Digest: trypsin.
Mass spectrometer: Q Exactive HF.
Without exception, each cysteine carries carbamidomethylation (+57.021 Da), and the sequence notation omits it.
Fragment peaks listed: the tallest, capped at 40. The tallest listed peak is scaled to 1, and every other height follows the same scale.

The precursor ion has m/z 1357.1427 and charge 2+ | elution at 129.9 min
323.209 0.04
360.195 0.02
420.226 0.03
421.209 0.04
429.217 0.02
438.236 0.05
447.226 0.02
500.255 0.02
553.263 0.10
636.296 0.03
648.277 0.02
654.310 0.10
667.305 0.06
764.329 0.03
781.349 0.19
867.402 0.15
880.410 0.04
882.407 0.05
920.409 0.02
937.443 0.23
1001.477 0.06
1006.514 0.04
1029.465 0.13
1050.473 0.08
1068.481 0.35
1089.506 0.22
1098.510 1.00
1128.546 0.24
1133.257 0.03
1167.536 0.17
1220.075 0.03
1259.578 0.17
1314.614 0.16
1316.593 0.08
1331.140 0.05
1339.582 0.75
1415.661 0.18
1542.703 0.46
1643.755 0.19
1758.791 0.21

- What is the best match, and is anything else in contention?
  VIM[Oxidation]SAPPKDDTPMFVMGVNNDQYK - firm

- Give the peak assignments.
  438.236 (y3), 553.263 (y4), 667.305 (y5), 781.349 (y6), 880.410 (y7), 937.443 (y8), 1068.481 (y9), 1167.536 (y10), 1314.614 (y11), 1542.703 (y13), 1643.755 (y14), 1758.791 (y15), 1098.510 (y19^2+), 360.195 (b3), 447.226 (b4), 420.226 (y3-H2O), 421.209 (y3-NH3), 764.329 (y6-NH3), 920.409 (y8-NH3), 1050.473 (y9-H2O), 1089.506 (y19-H2O^2+), 429.217 (b4-H2O), 500.255 (b5-H2O), 1006.514 (b10-CH4SO), 323.209 (PPK internal), 654.310 (PPKDDT internal)

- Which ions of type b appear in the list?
  b3 and b4.